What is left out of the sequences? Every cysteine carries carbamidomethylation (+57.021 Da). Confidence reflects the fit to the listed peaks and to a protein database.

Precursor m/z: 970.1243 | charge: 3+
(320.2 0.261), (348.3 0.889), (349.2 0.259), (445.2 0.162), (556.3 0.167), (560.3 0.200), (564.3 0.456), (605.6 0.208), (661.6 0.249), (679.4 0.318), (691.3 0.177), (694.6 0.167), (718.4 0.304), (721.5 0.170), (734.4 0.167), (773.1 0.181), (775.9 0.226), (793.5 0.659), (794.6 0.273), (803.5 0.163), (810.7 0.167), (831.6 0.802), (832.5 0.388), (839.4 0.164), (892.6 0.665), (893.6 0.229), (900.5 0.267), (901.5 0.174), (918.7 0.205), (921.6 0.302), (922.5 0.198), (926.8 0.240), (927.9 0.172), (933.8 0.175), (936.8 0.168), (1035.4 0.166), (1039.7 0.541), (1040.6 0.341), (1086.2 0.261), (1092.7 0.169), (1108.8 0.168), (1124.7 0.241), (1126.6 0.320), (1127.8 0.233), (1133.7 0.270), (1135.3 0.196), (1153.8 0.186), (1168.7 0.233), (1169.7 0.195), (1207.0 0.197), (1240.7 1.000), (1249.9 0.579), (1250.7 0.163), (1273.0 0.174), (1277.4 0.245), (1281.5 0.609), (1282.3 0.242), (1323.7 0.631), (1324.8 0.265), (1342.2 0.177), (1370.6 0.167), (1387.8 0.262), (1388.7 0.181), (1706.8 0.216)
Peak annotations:
y4 564.3
y5 679.4
y6 793.5
y7 892.6
y9 1126.6
y10 1240.7
y11 1387.8
y11++ 694.6
y20++ 1124.7
y23++ 1281.5
b3 348.3
b4 445.2
b5 560.3
b7 718.4
b8 831.6
b11 1133.7
a3 320.2
a8 803.5
b9-H2O or y24+++ 900.5
y8 or y18++ 1039.7
y6 iso1 794.6
b8 iso1 832.5
y7 iso1 893.6
y9 iso1 1127.8
y11 iso1 1388.7
Interpretation: [Gln->pyro-Glu]-QVHPDTGISSKAM[Oxidation]GIM[Oxidation]NSFVNDIFER
Probability correct: 99%
Precursor error: -0.7 ppm | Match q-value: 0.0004 | Precursor neutral mass: 2907.351 Da | Residues the ladder does not order: Q1-H3, S9-K11, A12-I15, S18-F19, I23-R26

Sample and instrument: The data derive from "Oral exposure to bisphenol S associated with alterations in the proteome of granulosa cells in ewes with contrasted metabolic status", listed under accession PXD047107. This one is from Ovis aries. Proteins were digested with trypsin. MS used: LTQ Orbitrap Velos. Fragment masses are of low resolution, good to about 0.5 m/z.